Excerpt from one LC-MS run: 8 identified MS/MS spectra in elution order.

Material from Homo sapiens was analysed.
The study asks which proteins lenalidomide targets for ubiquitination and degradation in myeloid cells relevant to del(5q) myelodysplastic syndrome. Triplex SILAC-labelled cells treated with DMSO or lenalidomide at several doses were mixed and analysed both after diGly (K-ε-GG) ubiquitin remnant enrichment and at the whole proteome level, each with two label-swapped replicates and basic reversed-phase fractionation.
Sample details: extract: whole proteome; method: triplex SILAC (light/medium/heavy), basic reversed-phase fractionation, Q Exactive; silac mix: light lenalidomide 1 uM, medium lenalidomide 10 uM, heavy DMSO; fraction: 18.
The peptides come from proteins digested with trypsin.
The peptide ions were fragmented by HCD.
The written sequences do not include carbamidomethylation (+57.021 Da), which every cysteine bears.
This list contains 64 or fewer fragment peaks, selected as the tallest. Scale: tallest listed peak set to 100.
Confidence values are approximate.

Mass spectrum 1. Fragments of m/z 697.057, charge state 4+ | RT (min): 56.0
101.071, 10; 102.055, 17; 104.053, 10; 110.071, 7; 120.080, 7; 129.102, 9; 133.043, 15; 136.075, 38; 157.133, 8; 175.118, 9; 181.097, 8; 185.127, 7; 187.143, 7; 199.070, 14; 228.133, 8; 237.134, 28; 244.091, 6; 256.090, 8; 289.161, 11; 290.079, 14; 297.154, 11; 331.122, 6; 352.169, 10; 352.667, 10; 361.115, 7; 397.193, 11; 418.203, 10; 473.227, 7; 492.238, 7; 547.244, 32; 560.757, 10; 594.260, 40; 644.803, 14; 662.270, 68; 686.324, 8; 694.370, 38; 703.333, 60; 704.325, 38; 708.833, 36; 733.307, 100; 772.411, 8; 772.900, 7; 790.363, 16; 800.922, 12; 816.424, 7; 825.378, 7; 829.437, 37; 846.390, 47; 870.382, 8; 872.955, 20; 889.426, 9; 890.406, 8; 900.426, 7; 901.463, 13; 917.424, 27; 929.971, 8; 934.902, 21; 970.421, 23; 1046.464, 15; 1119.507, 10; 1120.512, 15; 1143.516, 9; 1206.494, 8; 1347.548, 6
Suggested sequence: VHNQDPKDWPAQYCEALADEENR
P(correct): 99%
Elemental formula: C118H173N35O42S
Peak identities: y1 +R 175.12; y2 +N 289.16; y3 +E 418.20; y4 +E 547.24; y5 +D 662.27; y6 +A 733.31; y7 +L 846.39; y8 +A 917.42; y9 +E 1046.46; y10 +C 1206.49; b2 +VH 237.13; b5 +NQD 594.26; b9 1120.51; b9++ 560.76; b11++ +PA 644.80; b12++ +Q 708.83; b13++ +Y 790.36; b14++ +C 870.38; b15++ +E 934.90; b16++ +A 970.42; int. AL-CO 157.13; int. AL 185.13; int. QD 244.09; int. CE 290.08; int. PAQ 297.15; int. CEA 361.12; Q immonium 101.07; E immonium 102.06; H immonium 110.07; C(cam) immonium 133.04; Y immonium 136.08

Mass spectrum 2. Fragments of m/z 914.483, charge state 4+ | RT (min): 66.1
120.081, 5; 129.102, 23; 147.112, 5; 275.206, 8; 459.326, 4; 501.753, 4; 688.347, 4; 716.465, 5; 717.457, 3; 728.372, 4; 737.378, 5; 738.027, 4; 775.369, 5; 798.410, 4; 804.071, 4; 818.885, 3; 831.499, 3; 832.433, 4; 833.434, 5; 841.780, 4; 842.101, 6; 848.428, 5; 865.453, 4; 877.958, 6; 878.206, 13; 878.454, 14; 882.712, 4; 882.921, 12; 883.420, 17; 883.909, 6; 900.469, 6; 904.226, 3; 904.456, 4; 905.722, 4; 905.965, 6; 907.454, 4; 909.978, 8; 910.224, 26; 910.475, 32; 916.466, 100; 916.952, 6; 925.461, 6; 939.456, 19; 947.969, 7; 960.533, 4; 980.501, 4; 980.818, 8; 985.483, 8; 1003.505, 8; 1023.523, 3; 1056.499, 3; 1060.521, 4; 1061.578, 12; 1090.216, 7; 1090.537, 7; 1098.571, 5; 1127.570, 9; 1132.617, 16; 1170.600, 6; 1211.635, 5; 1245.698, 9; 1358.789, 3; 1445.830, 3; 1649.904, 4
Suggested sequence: NREELGFRPEYSASQLKGFSLLATEDKEALKK
P(correct): 99%
Elemental formula: C162H260N44O52
Peak identities: y1 +K 147.11; y2 +K 275.21; y4 +AL 459.33; y6 +KE 716.47; y7 +D 831.50; y8 +E 960.53; y9 +T 1061.58; y10 +A 1132.62; y11 +L 1245.70; y12 +L 1358.79; y13 +S 1445.83; y15 +GF 1649.90; b8++ 501.75; b13++ 775.37; b14++ +S 818.89; b15++ +Q 882.92; b16++ +L 939.46; b17++ +K 1003.51; b18+++ +G 688.35; b19+++ +F 737.38; b21+++ +SL 804.07; b22+++ +L 841.78; b23+++ +A 865.45; b26+++ +TED 980.50; b30+++ 1127.57; y1-H2O 129.10; b8-NH3 985.48; precursor-H2O++++ 909.98; precursor-NH3++++ 910.22; F immonium 120.08; b15++ isotope 883.42; precursor-NH3++++ isotope 910.48

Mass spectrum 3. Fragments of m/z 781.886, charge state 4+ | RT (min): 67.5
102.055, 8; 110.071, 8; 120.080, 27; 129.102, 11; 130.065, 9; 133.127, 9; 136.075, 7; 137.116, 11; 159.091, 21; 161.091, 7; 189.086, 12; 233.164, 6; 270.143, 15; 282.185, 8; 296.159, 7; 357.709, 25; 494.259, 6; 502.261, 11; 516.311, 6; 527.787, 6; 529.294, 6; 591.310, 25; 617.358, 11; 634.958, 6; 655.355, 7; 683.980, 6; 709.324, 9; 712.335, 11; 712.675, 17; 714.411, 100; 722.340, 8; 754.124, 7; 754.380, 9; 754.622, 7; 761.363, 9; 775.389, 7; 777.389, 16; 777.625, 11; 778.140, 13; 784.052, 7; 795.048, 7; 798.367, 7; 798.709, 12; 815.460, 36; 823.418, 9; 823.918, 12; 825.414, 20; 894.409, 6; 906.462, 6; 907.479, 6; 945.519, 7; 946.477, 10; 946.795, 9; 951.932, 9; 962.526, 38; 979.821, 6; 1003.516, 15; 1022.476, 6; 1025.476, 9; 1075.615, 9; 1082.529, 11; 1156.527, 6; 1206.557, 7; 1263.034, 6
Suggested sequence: TSVLQRPYHCEACGKDFLFTPTEVLR
P(correct): 90%
Elemental formula: C138H214N38O41S2
Peak identities: y4 516.31; y5 +T 617.36; y6 +P 714.41; y6++ 357.71; y7 +T 815.46; y8 +F 962.53; y9 +L 1075.62; y23+++ 946.48; b2 +TS 189.09; b5 +VLQ 529.29; b8 +RPY 945.52; b15++ 894.41; b16++ +D 951.93; b16+++ 634.96; b17++ +F 1025.48; b17+++ 683.98; b3-H2O 270.14; a2 161.09; precursor-H2O++++ 777.39; precursor-NH3++++ 777.63; E immonium 102.06; H immonium 110.07; F immonium 120.08; Y immonium 136.08

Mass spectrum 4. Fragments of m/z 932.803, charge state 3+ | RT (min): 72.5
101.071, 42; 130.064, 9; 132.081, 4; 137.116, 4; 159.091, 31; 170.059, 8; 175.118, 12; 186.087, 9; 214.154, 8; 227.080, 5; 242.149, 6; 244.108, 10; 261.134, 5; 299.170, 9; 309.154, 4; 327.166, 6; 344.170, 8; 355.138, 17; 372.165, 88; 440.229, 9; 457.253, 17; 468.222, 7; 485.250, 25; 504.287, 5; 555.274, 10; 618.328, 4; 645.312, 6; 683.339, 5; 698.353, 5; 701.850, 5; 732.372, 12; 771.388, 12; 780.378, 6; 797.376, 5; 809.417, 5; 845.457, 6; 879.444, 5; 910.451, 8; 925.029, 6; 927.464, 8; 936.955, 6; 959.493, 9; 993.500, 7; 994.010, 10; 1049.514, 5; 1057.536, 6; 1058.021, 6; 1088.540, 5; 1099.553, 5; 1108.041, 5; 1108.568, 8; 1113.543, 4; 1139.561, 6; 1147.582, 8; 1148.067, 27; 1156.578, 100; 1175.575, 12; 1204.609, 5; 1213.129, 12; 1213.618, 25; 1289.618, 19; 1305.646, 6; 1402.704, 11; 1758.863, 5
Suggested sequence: WGQLPTQLDQNLLNSENLNNNSKR
P(correct): 99%
Elemental formula: C118H190N38O41
Peak identities: y1 +R 175.12; y4 +NSK 504.29; y5 +N 618.33; y6 +N 732.37; y7 +L 845.46; y8 +N 959.49; y9 +E 1088.54; y10 +S 1175.58; y11 +N 1289.62; y11++ 645.31; y12 +L 1402.70; y12++ 701.85; y15++ +QNL 879.44; y16++ +D 936.96; y17++ +L 993.50; y18++ +Q 1057.54; y19++ +T 1108.04; y20++ +P 1156.58; y21++ +L 1213.13; y23++ +GQ 1305.65; b2 +WG 244.11; b3 +Q 372.17; b4 +L 485.25; b6 +PT 683.34; y19-NH3++ 1099.55; y20-H2O++ 1147.58; y20-NH3++ 1148.07; y21-NH3++ 1204.61; b3-NH3 355.14; b4-NH3 468.22; a3 344.17; a4 457.25; int. GQ 186.09; int. QL-CO 214.15; int. QL 242.15; int. GQL 299.17; int. PTQ-H2O 309.15; int. PTQ 327.17; int. PTQLD 555.27; Q immonium 101.07; W immonium 159.09; y17++ isotope 994.01

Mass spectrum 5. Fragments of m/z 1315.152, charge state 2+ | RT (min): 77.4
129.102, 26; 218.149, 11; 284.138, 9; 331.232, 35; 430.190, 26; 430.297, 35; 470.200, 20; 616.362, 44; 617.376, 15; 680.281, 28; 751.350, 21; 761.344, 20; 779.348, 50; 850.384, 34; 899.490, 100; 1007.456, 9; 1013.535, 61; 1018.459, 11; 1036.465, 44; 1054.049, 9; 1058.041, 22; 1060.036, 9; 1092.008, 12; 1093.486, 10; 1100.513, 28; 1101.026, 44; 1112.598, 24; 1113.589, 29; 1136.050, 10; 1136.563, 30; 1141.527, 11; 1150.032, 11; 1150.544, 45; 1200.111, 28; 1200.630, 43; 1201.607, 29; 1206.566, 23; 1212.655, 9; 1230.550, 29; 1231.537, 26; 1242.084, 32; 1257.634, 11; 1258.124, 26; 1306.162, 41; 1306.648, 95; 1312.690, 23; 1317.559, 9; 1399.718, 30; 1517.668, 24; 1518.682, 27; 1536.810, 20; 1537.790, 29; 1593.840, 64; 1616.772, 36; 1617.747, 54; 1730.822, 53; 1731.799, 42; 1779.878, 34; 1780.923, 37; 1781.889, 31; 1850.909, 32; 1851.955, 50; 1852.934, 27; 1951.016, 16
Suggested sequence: DDKASYVAWGHSTVVNPWGEVLAK
P(correct): 99%
Elemental formula: C120H177N31O36
Peak identities: y2 +AK 218.15; y3 +L 331.23; y4 +V 430.30; y6 +GE 616.36; y8 +PW 899.49; y9 +N 1013.54; y10 +V 1112.60; y12 +TV 1312.69; y14 +HS 1536.81; y15 +G 1593.84; y16 +W 1779.88; y17 +A 1850.91; y22++ 1200.11; y23++ +D 1257.63; b4 430.19; b6 +SY 680.28; b7 +V 779.35; b8 +A 850.38; b9 +W 1036.47; b10 +G 1093.49; b11 +H 1230.55; b12 +S 1317.56; b14 +TV 1517.67; b15 +V 1616.77; b16 +N 1730.82; b18++ +PW 1007.46; b20++ +GE 1100.51; b21++ +V 1150.03; b22++ +L 1206.57; b23++ +A 1242.08; y1-H2O 129.10; b7-H2O 761.34; b9-H2O 1018.46; b20-NH3++ 1092.01; b21-NH3++ 1141.53; precursor-H2O++ 1306.16; precursor-NH3++ 1306.65; int. PW 284.14; int. PWGE 470.20; b14 isotope 1518.68

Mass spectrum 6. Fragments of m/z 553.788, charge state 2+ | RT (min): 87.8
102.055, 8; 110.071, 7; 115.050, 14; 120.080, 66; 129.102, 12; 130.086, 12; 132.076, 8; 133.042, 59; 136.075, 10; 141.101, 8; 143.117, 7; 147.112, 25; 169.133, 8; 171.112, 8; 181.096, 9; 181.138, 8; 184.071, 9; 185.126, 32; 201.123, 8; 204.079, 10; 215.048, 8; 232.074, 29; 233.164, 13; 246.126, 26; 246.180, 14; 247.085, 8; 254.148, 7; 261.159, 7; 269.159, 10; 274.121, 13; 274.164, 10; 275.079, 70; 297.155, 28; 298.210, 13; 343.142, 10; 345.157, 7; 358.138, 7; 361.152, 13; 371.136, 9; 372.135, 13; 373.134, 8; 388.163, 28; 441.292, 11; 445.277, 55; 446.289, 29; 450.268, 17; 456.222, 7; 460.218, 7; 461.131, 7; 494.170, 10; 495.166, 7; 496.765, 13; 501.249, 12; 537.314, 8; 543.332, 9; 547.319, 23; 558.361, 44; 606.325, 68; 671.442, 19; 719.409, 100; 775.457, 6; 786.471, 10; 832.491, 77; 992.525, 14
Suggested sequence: (carb)-ACLLCSLVK
P(correct): 99%
Elemental formula: C46H83N13O14S2
Peak identities: y1 +K 147.11; y2 +V 246.18; y5 +CSL 606.33; y6 +L 719.41; y7 +L 832.49; y8 +C 992.53; y8++ 496.77; b1 +(carb)-A 115.05; b2 +C 275.08; b3 +L 388.16; b4 +L 501.25; y1-H2O 129.10; y1-NH3 130.09; a2 247.09; int. LCS-H2O 343.14; int. LCS 361.15; int. CSLV 460.22; C(cam) immonium 133.04

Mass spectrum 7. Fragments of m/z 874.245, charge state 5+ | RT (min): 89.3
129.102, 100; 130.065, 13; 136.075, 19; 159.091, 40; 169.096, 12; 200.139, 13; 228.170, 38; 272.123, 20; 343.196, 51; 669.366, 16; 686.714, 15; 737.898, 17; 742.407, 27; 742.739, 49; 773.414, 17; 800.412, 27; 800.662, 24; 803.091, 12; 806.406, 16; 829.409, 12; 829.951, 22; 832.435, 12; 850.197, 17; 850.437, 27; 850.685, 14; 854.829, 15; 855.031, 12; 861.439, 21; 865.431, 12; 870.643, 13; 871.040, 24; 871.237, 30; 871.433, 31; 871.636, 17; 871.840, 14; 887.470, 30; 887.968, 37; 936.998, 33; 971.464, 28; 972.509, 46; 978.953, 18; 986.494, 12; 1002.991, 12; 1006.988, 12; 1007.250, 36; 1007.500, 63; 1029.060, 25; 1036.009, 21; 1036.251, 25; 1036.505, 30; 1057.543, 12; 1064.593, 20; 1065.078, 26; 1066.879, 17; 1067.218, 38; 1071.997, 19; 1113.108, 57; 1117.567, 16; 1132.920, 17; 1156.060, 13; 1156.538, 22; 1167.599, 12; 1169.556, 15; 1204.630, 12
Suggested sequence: VKDPTEEATPTPFGKDQDWPALAVDLAHHLQVSEDVVRR
P(correct): 90%
Elemental formula: C193H300N54O62
Peak identities: y6 773.41; y11++ 669.37; y12++ +H 737.90; y14++ +LA 829.95; y15++ +D 887.47; y16++ +V 937.00; y17++ +A 972.51; y18++ +L 1029.06; y19++ +A 1064.59; y20++ +P 1113.11; y20+++ 742.41; y28+++ 1066.88; y30+++ +PT 1132.92; b2 +VK 228.17; b3 +D 343.20; b9 971.46; b11 +PT 1169.56; b18++ 978.95; b19++ +W 1072.00; b21++ +PA 1156.06; b24+++ +LAV 865.43; precursor-H2O^5 870.64; W immonium 159.09; y20+++ isotope 742.74; y15++ isotope 887.97; y28+++ isotope 1067.22

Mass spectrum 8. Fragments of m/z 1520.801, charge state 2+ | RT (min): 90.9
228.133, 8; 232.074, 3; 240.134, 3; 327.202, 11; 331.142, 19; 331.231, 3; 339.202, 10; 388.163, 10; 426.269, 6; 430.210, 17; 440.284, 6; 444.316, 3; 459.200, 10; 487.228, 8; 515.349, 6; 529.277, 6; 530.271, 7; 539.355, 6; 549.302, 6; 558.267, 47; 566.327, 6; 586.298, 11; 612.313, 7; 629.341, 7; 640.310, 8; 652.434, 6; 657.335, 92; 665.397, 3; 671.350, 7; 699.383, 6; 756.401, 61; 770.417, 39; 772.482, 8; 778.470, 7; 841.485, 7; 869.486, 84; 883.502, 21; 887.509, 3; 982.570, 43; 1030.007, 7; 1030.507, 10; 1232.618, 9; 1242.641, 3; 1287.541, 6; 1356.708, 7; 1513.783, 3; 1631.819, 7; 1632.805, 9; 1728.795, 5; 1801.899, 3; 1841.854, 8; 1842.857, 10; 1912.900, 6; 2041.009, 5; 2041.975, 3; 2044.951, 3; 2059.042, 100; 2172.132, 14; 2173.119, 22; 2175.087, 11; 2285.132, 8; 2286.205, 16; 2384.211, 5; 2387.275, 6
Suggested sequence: VACVQVVIIPCGITNALSEEDKEALIAK
P(correct): 99%
Elemental formula: C132H226N34O43S2
Peak identities: y3 +IAK 331.23; y4 +L 444.32; y5 +A 515.35; y7 +KE 772.48; y8 +D 887.51; y11 +SEE 1232.62; y15 1631.82; y19 2059.04; y19++ 1030.01; y20 +I 2172.13; y22 +VI 2384.21; b3 +VAC 331.14; b4 +V 430.21; b5 +Q 558.27; b6 +V 657.34; b7 +V 756.40; b8 +I 869.49; b9 +I 982.57; y14-NH3 1513.78; y19-H2O 2041.01; y19-NH3 2041.98; b6-NH3 640.31; a5 530.27; a6 629.34; a8 841.49; int. VQ 228.13; int. AC 232.07; int. VQV 327.20; int. CVQ 388.16; int. VQVV 426.27; int. QVVI 440.28; int. ACVQ 459.20; int. CVQV 487.23; y19++ isotope 1030.51; y20 isotope 2173.12